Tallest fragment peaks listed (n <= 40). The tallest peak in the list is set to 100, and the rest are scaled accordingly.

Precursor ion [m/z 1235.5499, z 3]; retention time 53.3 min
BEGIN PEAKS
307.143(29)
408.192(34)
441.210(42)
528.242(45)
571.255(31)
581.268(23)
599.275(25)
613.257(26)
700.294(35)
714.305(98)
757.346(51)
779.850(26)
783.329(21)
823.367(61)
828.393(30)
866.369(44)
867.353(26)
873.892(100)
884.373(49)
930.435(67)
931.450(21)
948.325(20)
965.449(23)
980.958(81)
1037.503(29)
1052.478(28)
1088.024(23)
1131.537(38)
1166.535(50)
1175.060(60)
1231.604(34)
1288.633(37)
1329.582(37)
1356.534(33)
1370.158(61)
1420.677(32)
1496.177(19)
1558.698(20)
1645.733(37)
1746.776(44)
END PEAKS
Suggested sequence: TPQNSADC[Trioxidation]TYNLSSTLTLTSTQYNSHKEYTC[Carbamidomethyl]K, strong
Modifications: trioxidation on C8 and carbamidomethylation on C31
Formula: C153H238N42O61S2
Calculated mass: 3703.6254 Da
Error: +0.7 ppm
Intensity explained: 87%
Bond coverage: 26 of 31
Precursor neutral mass: 3703.628 Da
Ions assigned:
mz,ion
307.143,y2
408.192,y3
441.210,b4
528.242,b5
571.255,y4
581.268,b6-H2O
599.275,b6
613.257,int. PQNSAD
700.294,y5
714.305,b7
779.850,y12²⁺
823.367,y13²⁺
828.393,y6
873.892,y14²⁺
930.435,y15²⁺
948.325,b9-H2O
965.449,y7
980.958,y16²⁺
1037.503,y17²⁺
1052.478,y8
1088.024,y18²⁺
1131.537,y19²⁺
1166.535,y9
1175.060,y20²⁺
1231.604,y21²⁺
1288.633,y22²⁺
1329.582,y10
1356.534,b12
1370.158,y23²⁺
1420.677,y24²⁺
1496.177,y25²⁺
1558.698,y12
1645.733,y13
1746.776,y14

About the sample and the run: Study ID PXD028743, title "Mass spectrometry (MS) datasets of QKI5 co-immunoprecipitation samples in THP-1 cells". The sample was taken from Homo sapiens. Experimental condition: strain: THP-1; material: nuclear lysate; treatment: IgG control immunoprecipitation. Digest: trypsin. Data were collected with HCD fragmentation on Q Exactive.